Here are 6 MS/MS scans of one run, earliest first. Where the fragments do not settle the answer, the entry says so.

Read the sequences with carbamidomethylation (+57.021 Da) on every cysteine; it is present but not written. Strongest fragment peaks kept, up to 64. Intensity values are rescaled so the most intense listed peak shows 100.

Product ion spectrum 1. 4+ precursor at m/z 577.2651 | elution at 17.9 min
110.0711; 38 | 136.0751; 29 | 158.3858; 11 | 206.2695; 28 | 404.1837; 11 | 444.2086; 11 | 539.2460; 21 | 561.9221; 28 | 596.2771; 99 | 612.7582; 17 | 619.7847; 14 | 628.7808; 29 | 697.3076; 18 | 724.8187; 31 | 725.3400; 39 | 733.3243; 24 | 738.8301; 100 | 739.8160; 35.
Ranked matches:
  GRHESGSRQSSSYGPHGYGSGR 0.60
  other 0.40
Observed mass: 2305.031 Da
Marked peaks:
* 596.2771 = y6
* 444.2086 = y9²⁺
* 738.8301 = b14²⁺
* 619.7847 = b12-H2O²⁺
* 110.0711 = imm. H
* 136.0751 = imm. Y

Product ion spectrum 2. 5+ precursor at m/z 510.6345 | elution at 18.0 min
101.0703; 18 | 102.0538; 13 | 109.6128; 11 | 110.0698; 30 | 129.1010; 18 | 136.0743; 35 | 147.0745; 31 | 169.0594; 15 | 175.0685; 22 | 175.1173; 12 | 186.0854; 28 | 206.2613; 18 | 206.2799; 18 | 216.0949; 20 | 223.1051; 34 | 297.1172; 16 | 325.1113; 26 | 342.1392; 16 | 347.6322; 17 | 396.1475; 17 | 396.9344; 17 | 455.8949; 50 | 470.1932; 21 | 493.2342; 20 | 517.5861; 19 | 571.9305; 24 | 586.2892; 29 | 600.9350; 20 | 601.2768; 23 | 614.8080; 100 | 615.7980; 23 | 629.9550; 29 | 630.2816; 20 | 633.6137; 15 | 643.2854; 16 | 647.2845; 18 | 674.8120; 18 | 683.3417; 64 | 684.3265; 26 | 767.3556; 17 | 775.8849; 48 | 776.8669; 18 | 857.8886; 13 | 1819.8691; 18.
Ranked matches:
  QGSSAGSSSSYGQHGSGSRQSLGHSR 0.90
Monoisotopic mass: 2548.1399 Da
From protein: Hornerin (HRNR, Q86YZ3)
Observed mass: 2548.136 Da
Order taken from the database: Q1-G2, S3-S8, G12-Q13, S16-S25
Marked peaks:
* 175.1173 = y1
* 586.2892 = y11²⁺
* 614.8080 = y12²⁺
* 683.3417 = y13²⁺
* 455.8949 = y13³⁺
* 775.8849 = y15²⁺
* 517.5861 = y15³⁺
* 571.9305 = y16³⁺
* 629.9550 = y18³⁺
* 186.0854 = b2
* 674.8120 = y13-NH3²⁺
* 767.3556 = y15-NH3²⁺
* 169.0594 = b2-NH3
* 342.1392 = b4-H2O
* 470.1932 = b6-H2O
* 101.0703 = a1
* 147.0745 = int. SS-CO
* 175.0685 = int. SS
* 216.0949 = int. QS
* 110.0698 = imm. H
* 136.0743 = imm. Y

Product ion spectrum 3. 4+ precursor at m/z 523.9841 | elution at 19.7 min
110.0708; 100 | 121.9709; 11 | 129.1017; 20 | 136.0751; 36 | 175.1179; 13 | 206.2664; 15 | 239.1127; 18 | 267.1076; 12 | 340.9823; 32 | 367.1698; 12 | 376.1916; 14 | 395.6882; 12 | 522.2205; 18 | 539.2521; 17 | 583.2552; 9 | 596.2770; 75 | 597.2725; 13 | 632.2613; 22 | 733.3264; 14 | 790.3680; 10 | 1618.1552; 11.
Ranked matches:
  HESGSRQSSSYGPHGYGSGR 0.90
Monoisotopic mass: 2091.9107 Da
From protein: Hornerin (HRNR, Q86YZ3)
Observed mass: 2091.907 Da
Order taken from the database: H1-E2, S3-S10, Y11-G12, G17-G19
Marked peaks:
* 175.1179 = y1
* 376.1916 = y4
* 539.2521 = y5
* 596.2770 = y6
* 733.3264 = y7
* 367.1698 = y7²⁺
* 267.1076 = b2
* 522.2205 = b10²⁺
* 632.2613 = b12²⁺
* 239.1127 = a2
* 110.0708 = imm. H
* 136.0751 = imm. Y

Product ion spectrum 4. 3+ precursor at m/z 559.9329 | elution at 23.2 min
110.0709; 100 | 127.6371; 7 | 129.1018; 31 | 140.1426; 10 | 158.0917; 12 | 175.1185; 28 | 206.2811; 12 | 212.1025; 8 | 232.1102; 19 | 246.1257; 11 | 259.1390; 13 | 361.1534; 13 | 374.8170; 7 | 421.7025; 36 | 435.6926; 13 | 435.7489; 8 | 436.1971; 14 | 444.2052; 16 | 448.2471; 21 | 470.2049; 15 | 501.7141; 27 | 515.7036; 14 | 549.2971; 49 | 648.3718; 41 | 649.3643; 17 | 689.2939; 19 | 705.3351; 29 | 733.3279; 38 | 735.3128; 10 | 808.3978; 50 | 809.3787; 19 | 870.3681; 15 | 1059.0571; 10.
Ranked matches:
  CLRDSTHCVTTATR 0.90
Monoisotopic mass: 1676.7723 Da
Observed mass: 1676.777 Da
Order taken from the database: C1-T6, T11-T13
Marked peaks:
* 175.1185 = y1
* 448.2471 = y4
* 549.2971 = y5
* 648.3718 = y6
* 808.3978 = y7
* 733.3279 = b6
* 435.6926 = b7²⁺
* 515.7036 = b8²⁺
* 158.0917 = y1-NH3
* 259.1390 = y2-NH3
* 246.1257 = a2
* 705.3351 = a6
* 361.1534 = int. CVT
* 110.0709 = imm. H
* 436.1971 = b7²⁺+i

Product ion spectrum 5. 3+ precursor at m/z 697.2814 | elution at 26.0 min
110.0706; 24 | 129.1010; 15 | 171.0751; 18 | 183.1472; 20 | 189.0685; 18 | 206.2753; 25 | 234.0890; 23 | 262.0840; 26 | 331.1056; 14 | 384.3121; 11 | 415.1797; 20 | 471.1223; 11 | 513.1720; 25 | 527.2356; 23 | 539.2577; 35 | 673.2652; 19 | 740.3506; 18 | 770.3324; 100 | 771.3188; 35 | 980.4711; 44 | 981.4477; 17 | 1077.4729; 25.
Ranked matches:
  CTSCNEM[+15.9949]NPPLPSHCNR 0.90
Monoisotopic mass: 2088.8234 Da
From protein: E3 ubiquitin-protein ligase Mdm2 (MDM2, Q00987)
Observed mass: 2088.822 Da
Order taken from the database: C1-T2, S3-N8, P10-L11, P12-R17
Marked peaks:
* 770.3324 = y6
* 980.4711 = y8
* 539.2577 = y9²⁺
* 262.0840 = b2
* 331.1056 = b3-H2O
* 234.0890 = a2
* 110.0706 = imm. H

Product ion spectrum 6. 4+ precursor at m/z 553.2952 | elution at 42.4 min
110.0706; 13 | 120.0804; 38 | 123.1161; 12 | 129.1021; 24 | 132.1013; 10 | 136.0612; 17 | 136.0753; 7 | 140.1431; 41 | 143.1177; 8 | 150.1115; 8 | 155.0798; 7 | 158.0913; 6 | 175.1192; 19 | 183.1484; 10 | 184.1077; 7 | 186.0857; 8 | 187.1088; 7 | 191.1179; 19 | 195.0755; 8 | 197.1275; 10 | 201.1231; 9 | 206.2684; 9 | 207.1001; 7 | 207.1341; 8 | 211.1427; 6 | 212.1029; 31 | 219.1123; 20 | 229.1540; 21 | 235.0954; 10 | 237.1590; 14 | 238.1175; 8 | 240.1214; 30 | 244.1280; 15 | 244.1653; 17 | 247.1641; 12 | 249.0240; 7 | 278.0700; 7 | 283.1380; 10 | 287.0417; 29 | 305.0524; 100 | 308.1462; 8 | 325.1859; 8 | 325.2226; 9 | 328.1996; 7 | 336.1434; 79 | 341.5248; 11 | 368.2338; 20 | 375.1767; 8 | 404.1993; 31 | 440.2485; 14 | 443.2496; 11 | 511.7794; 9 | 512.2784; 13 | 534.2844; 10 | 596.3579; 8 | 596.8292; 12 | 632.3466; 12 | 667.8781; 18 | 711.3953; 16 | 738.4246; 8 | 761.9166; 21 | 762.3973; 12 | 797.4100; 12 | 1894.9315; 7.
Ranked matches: no confident match
Observed mass: 2209.152 Da

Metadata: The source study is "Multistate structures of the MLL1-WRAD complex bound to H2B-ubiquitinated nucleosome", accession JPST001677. The origin of the sample is Homo sapiens. The study models the human MLL1-WRAD methyltransferase complex (MLL1, WDR5, RbBp5, Ash2L, DPY-30) bound to nucleosomes carrying monoubiquitinated histone H2B, combining cryo-electron microscopy with crosslinking mass spectrometry. The crosslinking runs give distance restraints for parts of Ash2L and the DPY30 dimer that were not resolved in earlier structures. The sample: material: reconstituted MLL1-WRAD complex bound to H2B-ubiquitinated nucleosome; treatment: BS3 crosslinking. Protease used: trypsin. Data were collected on LTQ Orbitrap Elite.